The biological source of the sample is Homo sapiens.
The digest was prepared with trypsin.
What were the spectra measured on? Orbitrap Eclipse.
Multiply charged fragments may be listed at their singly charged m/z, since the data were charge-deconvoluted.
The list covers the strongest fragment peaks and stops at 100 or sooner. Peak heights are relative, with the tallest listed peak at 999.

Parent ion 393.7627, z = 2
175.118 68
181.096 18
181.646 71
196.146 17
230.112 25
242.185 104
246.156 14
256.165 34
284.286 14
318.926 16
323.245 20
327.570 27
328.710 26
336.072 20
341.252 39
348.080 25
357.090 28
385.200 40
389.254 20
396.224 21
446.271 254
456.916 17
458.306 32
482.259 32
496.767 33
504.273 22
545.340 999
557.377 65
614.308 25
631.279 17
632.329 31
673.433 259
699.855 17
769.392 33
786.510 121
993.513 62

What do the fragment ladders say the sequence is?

Precursor at m/z 393.7627 and 2+, hence neutral mass 785.511 Da.

y series, C-terminal end first, starting from the mass of water plus a proton (19.018):
y1 175.118: +156.100 = R
y2 246.156: +71.038 = A
y4 446.271: +200.115 = a gap consistent with L/I + S, or T + V
y5 545.340: +99.069 = V
y6 673.433: +128.093 = K
Spacing between the final y ion and MH+: 113.09 = L/I

The b series is read from the N-terminus and starts from a proton (1.007):
b2 242.185: +241.178 = a gap consistent with K + L/I
b3 341.252: +99.067 = V

These singly charged ions give only part of the sequence: LKV[200.115 Da]AR. Any L could be I.

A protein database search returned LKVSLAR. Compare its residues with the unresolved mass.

Gap 200.115 -> SL (200.116)
The peptide's calculated mass is 785.512 Da.

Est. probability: 99%
Peak assignments:
175.118,y1+ +R
246.156,y2+ +A
446.271,y4+ +SL
545.340,y5+ +V
673.433,y6+ +K
242.185,b2+ +LK
341.252,b3+ +V
328.710,y6-NH3++
323.245,b3-H2O+